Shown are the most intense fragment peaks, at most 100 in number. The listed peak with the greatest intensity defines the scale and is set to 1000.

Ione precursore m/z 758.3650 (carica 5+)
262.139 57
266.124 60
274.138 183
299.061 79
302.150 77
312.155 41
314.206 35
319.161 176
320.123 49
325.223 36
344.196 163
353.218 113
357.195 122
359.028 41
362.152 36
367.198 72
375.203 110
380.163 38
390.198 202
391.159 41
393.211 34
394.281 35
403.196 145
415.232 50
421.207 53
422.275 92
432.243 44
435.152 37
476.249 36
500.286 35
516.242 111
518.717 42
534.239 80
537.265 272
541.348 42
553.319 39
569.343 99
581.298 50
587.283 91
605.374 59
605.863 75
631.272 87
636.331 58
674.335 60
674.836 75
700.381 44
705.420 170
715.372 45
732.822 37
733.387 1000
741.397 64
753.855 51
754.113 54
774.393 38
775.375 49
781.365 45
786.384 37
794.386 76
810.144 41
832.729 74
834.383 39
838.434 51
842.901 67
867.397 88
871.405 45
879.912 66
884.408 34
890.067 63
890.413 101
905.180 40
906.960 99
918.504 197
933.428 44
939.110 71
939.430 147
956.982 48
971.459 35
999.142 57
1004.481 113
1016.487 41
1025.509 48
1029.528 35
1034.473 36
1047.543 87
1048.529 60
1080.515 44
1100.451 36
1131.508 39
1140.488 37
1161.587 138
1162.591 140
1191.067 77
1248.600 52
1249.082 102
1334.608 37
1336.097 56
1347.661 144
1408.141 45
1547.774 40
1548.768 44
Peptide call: TATFMPKPVFGDN(deam)GSGMHVHQSIWNEGKPVFAGDK
Chance of being right: 75%
Measured neutral mass: 3786.789 Da
Fragment assignments: 262.139 is y2 | 266.124 is int(HQ) | 274.138 is b3 | 319.161 is y3 | 320.123 is int(FGD) | 325.223 is int(KPV) | 344.196 is int(PVF) | 357.195 is int(MPK) | 362.152 is int(TFM-H2O) | 367.198 is y7++ | 375.203 is int(VFAG) | 380.163 is int(TFM) | 390.198 is y4 | 391.159 is int(FAGD) | 393.211 is a4 | 403.196 is b4-H2O | 415.232 is int(PVFA) | 421.207 is b4 | 422.275 is int(PKPV) | 435.152 is int(FGDN(deam)) | 516.242 is int(PVFGD) | 534.239 is b5-H2O | 537.265 is y5 | 569.343 is int(PKPVF) | 581.298 is y11++ | 587.283 is int(PVFAGD) | 631.272 is int(PVFGDN(deam)) | 636.331 is y6 | 674.335 is y12++ | 674.836 is y12++ 13C | 715.372 is y7-H2O | 733.387 is y7 | 774.393 is y14++ | 775.375 is y21+++ | 794.386 is y22+++ | 832.729 is y23+++ | 838.434 is y15++ | 890.067 is y25+++ | 906.960 is y16++ | 918.504 is y9 | 939.110 is y26+++ | 1004.481 is y28+++ | 1016.487 is y18-NH3++ | 1029.528 is y10-H2O | 1047.543 is y10 | 1161.587 is y11 | 1162.591 is y11 13C | 1191.067 is y22++ | 1248.600 is y23++ | 1334.608 is y25++ | 1347.661 is y12 | 1408.141 is y26++ | 1547.774 is y14 | 1548.768 is y14 13C

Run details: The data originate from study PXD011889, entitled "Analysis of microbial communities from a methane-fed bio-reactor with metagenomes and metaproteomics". Conditions of this sample: organism: bioreactor microbial community (Methylocystis, Pseudoxanthomonas, Meiothermus); treatment: methane with selenate as electron acceptor. Peptides were generated by digestion with trypsin. Run on Q Exactive Plus, fragmented with HCD.